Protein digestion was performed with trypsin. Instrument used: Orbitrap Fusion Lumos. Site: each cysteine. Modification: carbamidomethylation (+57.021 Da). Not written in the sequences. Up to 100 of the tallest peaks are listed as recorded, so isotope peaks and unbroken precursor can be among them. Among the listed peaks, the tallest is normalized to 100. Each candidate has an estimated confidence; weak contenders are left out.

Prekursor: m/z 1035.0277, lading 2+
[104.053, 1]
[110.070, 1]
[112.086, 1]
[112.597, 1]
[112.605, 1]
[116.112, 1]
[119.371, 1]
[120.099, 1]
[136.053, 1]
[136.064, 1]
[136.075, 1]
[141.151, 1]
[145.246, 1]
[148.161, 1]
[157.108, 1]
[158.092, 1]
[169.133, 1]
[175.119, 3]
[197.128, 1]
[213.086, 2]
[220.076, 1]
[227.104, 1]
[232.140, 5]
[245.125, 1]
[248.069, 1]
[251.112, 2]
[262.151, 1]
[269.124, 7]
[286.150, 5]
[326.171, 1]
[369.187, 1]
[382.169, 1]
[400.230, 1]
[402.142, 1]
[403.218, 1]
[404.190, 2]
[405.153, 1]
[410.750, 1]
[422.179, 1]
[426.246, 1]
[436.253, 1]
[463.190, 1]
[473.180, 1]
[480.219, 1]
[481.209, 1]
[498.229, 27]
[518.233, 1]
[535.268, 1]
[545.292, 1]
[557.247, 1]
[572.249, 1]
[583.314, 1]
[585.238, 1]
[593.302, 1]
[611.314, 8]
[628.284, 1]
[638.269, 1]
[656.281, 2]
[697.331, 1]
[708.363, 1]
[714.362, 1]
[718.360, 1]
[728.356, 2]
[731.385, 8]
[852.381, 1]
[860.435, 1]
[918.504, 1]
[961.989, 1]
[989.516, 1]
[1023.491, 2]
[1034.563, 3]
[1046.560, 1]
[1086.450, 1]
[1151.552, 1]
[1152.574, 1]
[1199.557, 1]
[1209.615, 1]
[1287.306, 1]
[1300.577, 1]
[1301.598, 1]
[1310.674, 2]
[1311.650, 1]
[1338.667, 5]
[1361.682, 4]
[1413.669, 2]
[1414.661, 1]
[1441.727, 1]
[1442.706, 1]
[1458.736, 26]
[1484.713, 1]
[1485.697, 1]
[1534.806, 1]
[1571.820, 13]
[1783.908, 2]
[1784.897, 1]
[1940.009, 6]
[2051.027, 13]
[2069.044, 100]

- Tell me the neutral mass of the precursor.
  Multiplying (m/z − 1.00728) by 2 gives a neutral mass of 2068.041 Da.

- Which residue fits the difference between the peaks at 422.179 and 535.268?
  The interval measures 113.089 and matches leucine or isoleucine (L/I), residue mass 113.084.

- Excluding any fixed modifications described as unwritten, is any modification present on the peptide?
  Nope.

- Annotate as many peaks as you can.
  imm. R-NH3 (112.086) | imm. Y (136.075) | y1-H2O (157.108) | y1-NH3 (158.092) | internal PV-CO (169.133) | y1 (175.119) | internal PV (197.128) | internal PD (213.086) | internal CS-CO (220.076) | internal EP (227.104) | y2-NH3 (245.125) | internal CS (248.069) | y2 (262.151) | b2-NH3 (269.124) | b2 (286.150) | internal PDL (326.171) | internal RPD (369.187) | y3-NH3 (405.153) | y3 (422.179) | internal PPIQ (436.253) | b4-H2O (480.219) | b4 (498.229) | y4-NH3 (518.233) | y4 (535.268) | a5 (583.314) | b5-H2O (593.302) | b5 (611.314) | b6 (708.363) | y6-NH3 (714.362) | b12(2+) (718.360) | internal PPIQYE (728.356) | y6 (731.385) | y7 (860.435) | b8 (918.504) | y16-NH3(2+) (961.989) | y8 (1023.491) | b9 (1046.560) | y9 (1151.552) | b10 (1209.615) | a11 (1310.674) | b11 (1338.667) | y11 (1361.682) | y12 (1458.736) | y13 (1571.820) | y15 (1783.908) | y15 isotope (1784.897) | y16 (1940.009) | p (2069.044)

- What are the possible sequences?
  1. ERPDLPPIQYEPVLCSR, probability 99%

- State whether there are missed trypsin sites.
  The peptide contains none.